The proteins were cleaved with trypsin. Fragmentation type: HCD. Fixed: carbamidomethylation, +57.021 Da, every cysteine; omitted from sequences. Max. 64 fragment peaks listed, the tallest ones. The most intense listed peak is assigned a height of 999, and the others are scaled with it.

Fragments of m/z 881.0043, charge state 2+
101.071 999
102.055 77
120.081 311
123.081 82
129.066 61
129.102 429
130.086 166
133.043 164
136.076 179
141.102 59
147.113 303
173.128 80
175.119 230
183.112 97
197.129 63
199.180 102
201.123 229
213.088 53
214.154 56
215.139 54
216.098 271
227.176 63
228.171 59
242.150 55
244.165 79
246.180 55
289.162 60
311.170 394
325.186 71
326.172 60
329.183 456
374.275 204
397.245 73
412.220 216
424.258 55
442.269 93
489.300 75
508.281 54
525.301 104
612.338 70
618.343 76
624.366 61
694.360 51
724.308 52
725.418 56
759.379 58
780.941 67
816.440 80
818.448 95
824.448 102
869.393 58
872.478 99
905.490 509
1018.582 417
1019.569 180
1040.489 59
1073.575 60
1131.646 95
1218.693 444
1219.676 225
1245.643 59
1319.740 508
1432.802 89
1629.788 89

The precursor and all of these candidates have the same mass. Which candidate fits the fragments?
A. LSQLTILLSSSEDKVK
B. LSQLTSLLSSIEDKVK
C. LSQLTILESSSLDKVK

B.

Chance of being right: 0.99
Fragment ions: 101.071 immonium Q, 102.055 immonium E, 129.102 y1-H2O, 130.086 y1-NH3, 147.113 y1, 173.128 a2, 183.112 b2-H2O, 197.129 int LT-H2O, 199.180 int LL-CO, 201.123 b2, 214.154 int QL-CO, 215.139 int LT, 216.098 int SQ, 227.176 int LL, 228.171 y2-H2O, 242.150 int QL, 246.180 y2, 311.170 b3-H2O, 329.183 b3, 374.275 y3, 424.258 b4-H2O, 442.269 b4, 489.300 y4, 525.301 b5-H2O, 612.338 b6-H2O, 618.343 y5, 725.418 b7-H2O, 780.941 y14++, 818.448 y7, 824.448 y15++, 872.478 prec-NH3++, 905.490 y8, 1018.582 y9, 1131.646 y10, 1218.693 y11, 1319.740 y12, 1432.802 y13